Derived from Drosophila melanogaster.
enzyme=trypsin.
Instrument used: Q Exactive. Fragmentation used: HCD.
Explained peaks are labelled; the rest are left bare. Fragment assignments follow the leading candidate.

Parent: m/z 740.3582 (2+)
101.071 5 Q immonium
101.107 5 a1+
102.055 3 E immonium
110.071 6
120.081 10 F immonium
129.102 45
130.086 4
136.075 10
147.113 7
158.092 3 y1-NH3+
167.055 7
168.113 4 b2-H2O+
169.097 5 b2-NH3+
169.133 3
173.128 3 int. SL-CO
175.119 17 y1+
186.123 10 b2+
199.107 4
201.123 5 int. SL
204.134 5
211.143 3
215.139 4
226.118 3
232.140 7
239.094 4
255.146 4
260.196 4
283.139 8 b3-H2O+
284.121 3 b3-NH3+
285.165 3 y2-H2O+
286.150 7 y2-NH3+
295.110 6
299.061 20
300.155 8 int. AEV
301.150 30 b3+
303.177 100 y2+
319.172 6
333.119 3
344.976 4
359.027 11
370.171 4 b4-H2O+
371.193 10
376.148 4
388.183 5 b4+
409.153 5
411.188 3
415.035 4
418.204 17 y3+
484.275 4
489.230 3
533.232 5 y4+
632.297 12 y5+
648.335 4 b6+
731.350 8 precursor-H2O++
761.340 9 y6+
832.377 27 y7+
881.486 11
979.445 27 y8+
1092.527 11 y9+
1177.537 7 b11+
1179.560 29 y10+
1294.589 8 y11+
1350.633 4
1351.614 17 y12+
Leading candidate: KGN(+0.98)SLFAEVDDQR - near certain
Precursor error: +1.2 ppm
Matched intensity: 66%
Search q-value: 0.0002
Measured neutral mass: 1478.702 Da